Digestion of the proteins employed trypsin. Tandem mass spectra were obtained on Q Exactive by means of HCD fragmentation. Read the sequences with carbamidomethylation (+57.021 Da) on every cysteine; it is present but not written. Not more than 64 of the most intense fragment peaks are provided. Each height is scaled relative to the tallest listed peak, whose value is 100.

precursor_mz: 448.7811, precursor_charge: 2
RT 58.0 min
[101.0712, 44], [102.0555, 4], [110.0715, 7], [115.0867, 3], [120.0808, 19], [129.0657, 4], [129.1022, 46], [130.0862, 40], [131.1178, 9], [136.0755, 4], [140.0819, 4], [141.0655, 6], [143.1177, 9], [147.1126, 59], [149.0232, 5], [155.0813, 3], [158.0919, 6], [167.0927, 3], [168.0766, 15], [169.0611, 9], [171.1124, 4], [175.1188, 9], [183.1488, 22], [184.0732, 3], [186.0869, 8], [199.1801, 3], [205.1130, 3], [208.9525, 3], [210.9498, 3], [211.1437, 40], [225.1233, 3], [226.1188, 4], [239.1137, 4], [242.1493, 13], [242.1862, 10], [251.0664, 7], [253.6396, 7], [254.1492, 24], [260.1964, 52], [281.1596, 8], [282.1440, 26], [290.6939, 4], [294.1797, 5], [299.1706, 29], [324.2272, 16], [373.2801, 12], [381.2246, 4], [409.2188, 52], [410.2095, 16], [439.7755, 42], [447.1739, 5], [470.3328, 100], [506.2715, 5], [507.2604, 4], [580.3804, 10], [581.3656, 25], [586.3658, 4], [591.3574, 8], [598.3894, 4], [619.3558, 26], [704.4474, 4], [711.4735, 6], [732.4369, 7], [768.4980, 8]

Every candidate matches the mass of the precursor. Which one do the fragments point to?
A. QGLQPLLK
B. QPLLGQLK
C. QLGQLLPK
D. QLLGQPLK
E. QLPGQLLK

Choose A, QGLQPLLK. b and y ions with a match: 9 for A, 4 for B, 6 for C, 4 for D and 5 for E.

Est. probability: 0.99
Assignments: 101.0712 (a(1)) | 129.1022 (y(1)-H2O) | 130.0862 (y(1)-NH3) | 143.1177 (internal GL-CO) | 147.1126 (y(1)) | 158.0919 (a(2)) | 168.0766 (b(2)-H2O) | 169.0611 (b(2)-NH3) | 171.1124 (internal GL) | 183.1488 (internal PL-CO) | 186.0869 (b(2)) | 211.1437 (internal PL) | 226.1188 (internal QP) | 242.1493 (internal LQ) | 242.1862 (y(2)-H2O) | 260.1964 (y(2)) | 281.1596 (b(3)-H2O) | 282.1440 (b(3)-NH3) | 299.1706 (b(3)) | 324.2272 (internal PLL) | 373.2801 (y(3)) | 409.2188 (b(4)-H2O) | 439.7755 (prec-H2O^2+) | 470.3328 (y(4)) | 506.2715 (b(5)-H2O) | 507.2604 (b(5)-NH3) | 581.3656 (y(5)-NH3) | 598.3894 (y(5)) | 619.3558 (b(6)-H2O) | 711.4735 (y(6)) | 732.4369 (b(7)-H2O) | 768.4980 (y(7))